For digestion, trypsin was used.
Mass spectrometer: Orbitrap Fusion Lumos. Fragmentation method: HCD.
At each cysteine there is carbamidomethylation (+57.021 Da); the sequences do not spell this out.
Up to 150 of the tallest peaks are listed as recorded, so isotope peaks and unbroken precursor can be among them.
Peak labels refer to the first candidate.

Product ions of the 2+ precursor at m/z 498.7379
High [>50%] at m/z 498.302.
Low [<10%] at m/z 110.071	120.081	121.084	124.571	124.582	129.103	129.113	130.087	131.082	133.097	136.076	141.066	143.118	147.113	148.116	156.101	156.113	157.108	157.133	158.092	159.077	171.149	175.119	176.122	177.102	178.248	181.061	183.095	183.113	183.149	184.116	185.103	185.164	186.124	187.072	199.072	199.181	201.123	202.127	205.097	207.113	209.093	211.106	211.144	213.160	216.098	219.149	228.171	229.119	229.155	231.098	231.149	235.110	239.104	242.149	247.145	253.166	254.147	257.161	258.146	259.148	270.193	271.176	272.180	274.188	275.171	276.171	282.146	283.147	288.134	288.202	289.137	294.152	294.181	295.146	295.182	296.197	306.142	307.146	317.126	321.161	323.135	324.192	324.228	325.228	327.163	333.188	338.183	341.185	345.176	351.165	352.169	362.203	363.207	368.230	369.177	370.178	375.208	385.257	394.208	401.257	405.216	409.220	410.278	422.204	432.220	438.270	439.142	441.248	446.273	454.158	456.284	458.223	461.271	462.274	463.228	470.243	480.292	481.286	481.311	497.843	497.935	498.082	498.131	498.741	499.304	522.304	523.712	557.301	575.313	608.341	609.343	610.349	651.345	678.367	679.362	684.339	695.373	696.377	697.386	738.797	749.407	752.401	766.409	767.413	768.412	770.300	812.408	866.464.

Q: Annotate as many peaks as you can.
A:
175.12	y1 +R
338.18	y2 +Y
409.22	y3 +A
522.30	y4 +L
651.35	y5 +E
752.40	y6 +T
157.11	y1-H2O
158.09	y1-NH3
129.11	imm R
136.08	imm Y
176.12	y1 13C

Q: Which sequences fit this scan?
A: EDTELAYR (0.98)
Likely also present: EVASFVSQK [z=2] - y1 147.11, b2 229.12, y2 275.17, y3 362.20, y4 461.27, y5 608.34, y6 695.37, y7 766.41